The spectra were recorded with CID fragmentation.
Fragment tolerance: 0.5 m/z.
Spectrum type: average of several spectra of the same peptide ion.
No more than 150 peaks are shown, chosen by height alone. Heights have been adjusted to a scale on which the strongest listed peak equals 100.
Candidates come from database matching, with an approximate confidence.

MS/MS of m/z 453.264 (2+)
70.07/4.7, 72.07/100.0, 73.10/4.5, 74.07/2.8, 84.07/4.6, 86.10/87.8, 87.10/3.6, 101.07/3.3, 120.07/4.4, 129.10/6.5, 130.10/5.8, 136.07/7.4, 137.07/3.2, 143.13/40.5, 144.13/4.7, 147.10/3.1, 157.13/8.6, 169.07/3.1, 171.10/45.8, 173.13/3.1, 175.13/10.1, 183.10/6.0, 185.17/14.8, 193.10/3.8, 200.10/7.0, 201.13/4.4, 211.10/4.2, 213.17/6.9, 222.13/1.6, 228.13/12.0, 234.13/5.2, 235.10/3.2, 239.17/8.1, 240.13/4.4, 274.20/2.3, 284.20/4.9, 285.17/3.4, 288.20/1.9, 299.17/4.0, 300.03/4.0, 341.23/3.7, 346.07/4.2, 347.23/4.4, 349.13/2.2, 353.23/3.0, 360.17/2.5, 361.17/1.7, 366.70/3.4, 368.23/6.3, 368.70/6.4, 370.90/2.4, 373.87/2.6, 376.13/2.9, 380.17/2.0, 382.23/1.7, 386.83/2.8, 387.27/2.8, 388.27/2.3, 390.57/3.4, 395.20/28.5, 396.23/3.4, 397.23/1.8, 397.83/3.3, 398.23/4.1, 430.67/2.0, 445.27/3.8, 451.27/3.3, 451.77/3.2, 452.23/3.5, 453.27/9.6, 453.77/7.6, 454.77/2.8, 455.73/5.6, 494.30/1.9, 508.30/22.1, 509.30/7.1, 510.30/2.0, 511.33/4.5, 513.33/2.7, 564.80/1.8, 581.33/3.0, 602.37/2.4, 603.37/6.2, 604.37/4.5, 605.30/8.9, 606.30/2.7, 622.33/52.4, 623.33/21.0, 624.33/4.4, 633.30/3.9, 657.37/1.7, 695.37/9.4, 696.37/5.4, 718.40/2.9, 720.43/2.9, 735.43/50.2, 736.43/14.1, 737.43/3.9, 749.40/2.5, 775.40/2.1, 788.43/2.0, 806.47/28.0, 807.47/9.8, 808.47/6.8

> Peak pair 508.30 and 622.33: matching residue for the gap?
Peak-to-peak difference 114.03; matches asparagine (N), residue mass 114.04.

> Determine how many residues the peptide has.
Peptide length = 8 residues.

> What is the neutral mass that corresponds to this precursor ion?
904.513 Da, i.e. (m/z − 1.00728) × 2.

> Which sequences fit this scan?
  VAINLGYR (very strong)

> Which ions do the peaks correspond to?
m/z 175.13: y1
m/z 395.20: y3
m/z 508.30: y4
m/z 622.33: y5
m/z 735.43: y6
m/z 806.47: y7
m/z 171.10: b2
m/z 284.20: b3
m/z 398.23: b4
m/z 511.33: b5
m/z 157.13: y1-H2O
m/z 605.30: y5-NH3
m/z 718.40: y6-NH3
m/z 494.30: b5-NH3
m/z 143.13: a2
m/z 86.10: Imm-L/I
m/z 136.07: Imm-Y
m/z 396.23: y3 13C
m/z 509.30: y4 13C
m/z 606.30: y5-NH3 13C
m/z 623.33: y5 13C
m/z 736.43: y6 13C
m/z 807.47: y7 13C

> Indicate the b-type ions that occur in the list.
b2, b3, b4 and b5.

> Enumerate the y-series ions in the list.
y1, y3, y4, y5, y6 and y7.

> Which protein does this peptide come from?
1,5-anhydro-D-fructose reductase (Akr1e2, Q5U1Y4), residues 25 to 32.

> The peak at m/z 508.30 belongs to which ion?
At m/z 508.30: y4, corresponding to the last 4 residues (LGYR), charge 1+.